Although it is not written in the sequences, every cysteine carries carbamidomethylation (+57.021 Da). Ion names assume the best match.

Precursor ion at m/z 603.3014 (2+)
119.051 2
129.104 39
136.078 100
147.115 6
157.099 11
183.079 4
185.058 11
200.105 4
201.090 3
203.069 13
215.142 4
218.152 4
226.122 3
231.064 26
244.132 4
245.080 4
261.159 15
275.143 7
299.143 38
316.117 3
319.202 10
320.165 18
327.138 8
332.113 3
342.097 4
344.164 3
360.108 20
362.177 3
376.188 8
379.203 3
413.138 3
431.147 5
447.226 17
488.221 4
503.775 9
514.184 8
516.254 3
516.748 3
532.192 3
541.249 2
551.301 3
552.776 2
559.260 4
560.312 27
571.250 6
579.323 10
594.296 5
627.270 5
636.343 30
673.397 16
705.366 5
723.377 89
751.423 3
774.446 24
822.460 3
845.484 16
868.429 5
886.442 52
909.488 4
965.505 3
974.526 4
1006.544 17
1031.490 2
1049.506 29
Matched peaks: 129.104 = a2, 136.078 = imm Y, 147.115 = y1, 157.099 = b2, 218.152 = y2, 299.143 = YY-CO internal, 319.202 = y3, 320.165 = b3, 327.138 = YY internal, 344.164 = PYT-H2O internal, 362.177 = PYT internal, 516.254 = y9-H2O 2+, 516.748 = y9-NH3 2+, 579.323 = y5, 594.296 = p-H2O 2+, 636.343 = y6, 705.366 = y7-H2O, 723.377 = y7, 868.429 = y8-H2O, 886.442 = y8, 1031.490 = y9-H2O, 1049.506 = y9
ID: GVYYSGPYTAK (99%)
PTMs: none
Formula: C57H80N12O17
Calculated monoisotopic mass: 1204.5764 Da
Intensity explained: 59%
Bond coverage: 8 of 10
Source protein: Fibrinogen-like protein 1 (FGL1, Q08830)
Protein's organism: Homo sapiens
Residues the ladder does not order: G1-V2, P7-Y8

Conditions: Sample: Homo sapiens. The method of fragmentation was HCD.